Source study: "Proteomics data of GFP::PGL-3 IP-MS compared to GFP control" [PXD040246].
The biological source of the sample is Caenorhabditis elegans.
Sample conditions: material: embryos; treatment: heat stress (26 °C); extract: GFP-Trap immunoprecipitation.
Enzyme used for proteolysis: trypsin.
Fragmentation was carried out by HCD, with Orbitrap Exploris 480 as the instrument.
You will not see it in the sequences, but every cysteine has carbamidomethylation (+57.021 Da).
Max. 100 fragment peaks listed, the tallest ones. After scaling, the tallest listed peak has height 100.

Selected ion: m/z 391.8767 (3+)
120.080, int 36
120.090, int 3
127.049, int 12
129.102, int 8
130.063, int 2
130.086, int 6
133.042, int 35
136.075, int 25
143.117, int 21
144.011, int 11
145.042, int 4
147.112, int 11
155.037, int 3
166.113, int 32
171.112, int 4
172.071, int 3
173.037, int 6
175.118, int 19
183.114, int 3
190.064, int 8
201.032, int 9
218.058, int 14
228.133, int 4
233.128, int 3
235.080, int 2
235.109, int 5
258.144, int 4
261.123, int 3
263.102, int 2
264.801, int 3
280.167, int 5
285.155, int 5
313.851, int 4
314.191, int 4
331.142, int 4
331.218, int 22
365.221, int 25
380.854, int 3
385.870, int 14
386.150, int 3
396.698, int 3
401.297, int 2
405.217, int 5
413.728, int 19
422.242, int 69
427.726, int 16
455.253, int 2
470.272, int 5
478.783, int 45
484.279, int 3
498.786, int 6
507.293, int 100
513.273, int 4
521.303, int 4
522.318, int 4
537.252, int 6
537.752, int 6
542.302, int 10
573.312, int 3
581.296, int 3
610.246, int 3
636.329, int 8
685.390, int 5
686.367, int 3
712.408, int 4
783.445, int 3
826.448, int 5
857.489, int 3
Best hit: CGLNGLIDRR - high
Modifications: only the fixed ones | Explained intensity: 64% | Backbone bonds with an ion: 7 of 9 | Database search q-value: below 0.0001 | Precursor neutral mass: 1172.608 Da | Residues the ladder does not order: G5-L6, I7-D8
Fragment assignments:
* 175.118 = y1+
* 331.218 = y2+
* 166.113 = y2++
* 280.167 = y4++
* 365.221 = y6++
* 422.242 = y7++
* 478.783 = y8++
* 507.293 = y9++
* 218.058 = b2+
* 331.142 = b3+
* 314.191 = y2-NH3+
* 542.302 = y4-NH3+
* 712.408 = y6-NH3+
* 826.448 = y7-NH3+
* 413.728 = y7-NH3++
* 470.272 = y8-NH3++
* 133.042 = a1+
* 190.064 = a2+
* 385.870 = precursor-H2O+++
* 143.117 = internal GL-CO
* 171.112 = internal GL
* 172.071 = internal NG
* 228.133 = internal LN
* 285.155 = internal GLN